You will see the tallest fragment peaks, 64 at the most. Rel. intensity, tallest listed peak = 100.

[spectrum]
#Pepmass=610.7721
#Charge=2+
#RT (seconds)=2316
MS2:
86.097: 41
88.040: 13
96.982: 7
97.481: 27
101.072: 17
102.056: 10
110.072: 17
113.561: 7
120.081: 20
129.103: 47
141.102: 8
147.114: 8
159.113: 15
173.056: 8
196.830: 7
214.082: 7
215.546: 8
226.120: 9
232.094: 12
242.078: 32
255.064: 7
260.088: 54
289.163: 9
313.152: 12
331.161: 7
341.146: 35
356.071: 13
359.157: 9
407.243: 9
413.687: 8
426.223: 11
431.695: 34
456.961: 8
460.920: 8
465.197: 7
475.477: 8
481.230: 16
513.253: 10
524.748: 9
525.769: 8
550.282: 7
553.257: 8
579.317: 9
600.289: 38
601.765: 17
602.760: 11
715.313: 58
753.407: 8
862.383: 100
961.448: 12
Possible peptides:
#1 DGSVFDSSHNR | 0.99
Theoretical neutral mass: 1219.5218 Da; Precursor error: +6.4 ppm; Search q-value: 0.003; Order not shown by the fragments: N10-R11
Assignments: 88.040 = a_1; 110.072 = imm(H); 120.081 = imm(F); 173.056 = b_2; 232.094 = a_3; 242.078 = b_3-H2O; 260.088 = b_3; 289.163 = y_2; 331.161 = a_4; 341.146 = b_4-H2O; 359.157 = b_4; 426.223 = y_3; 431.695 = y_7++; 481.230 = y_8++; 513.253 = y_4; 524.748 = y_9++; 553.257 = y_10++; 600.289 = y_5; 601.765 = p-H2O++; 715.313 = y_6; 862.383 = y_7; 961.448 = y_8

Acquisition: The digest was prepared with trypsin. Spectra were acquired by HCD fragmentation; the instrument was Q Exactive.